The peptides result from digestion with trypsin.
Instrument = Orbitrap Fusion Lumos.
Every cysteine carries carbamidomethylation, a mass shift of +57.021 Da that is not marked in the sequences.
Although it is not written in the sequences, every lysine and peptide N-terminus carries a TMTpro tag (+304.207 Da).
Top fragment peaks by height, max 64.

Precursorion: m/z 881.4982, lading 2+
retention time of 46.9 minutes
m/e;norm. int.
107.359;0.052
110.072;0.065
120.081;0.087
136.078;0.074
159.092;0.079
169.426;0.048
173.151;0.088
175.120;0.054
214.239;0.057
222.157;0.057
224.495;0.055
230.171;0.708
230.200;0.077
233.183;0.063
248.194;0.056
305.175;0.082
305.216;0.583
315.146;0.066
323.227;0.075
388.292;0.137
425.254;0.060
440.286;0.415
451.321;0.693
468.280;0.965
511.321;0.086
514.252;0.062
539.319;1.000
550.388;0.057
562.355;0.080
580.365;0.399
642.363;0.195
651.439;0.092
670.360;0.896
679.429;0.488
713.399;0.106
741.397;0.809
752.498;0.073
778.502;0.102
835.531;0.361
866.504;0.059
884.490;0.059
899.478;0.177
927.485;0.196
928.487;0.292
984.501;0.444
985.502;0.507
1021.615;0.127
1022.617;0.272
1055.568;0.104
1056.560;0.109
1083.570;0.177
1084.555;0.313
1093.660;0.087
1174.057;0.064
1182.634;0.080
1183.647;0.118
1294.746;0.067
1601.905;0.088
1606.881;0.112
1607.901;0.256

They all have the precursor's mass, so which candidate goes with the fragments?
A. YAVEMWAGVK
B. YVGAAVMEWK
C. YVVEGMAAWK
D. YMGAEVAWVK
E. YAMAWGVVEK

The answer is E. Ion matches (b and y): 5 for A, 2 for B, 2 for C, 3 for D and 14 for E.

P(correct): 99%
Peak labels:
136.078,imm Y
159.092,imm W
305.216,whole tag
315.146,internal-AWG
440.286,a1
451.321,y1
468.280,b1
511.321,a2
539.319,b2
562.355,y2-H2O
580.365,y2
642.363,a3
670.360,b3
679.429,y3
713.399,a4
741.397,b4
778.502,y4
835.531,y5
899.478,a5
927.485,b5
984.501,b6
985.502,b6+i
1021.615,y6
1055.568,a7
1083.570,b7
1182.634,b8
1294.746,y9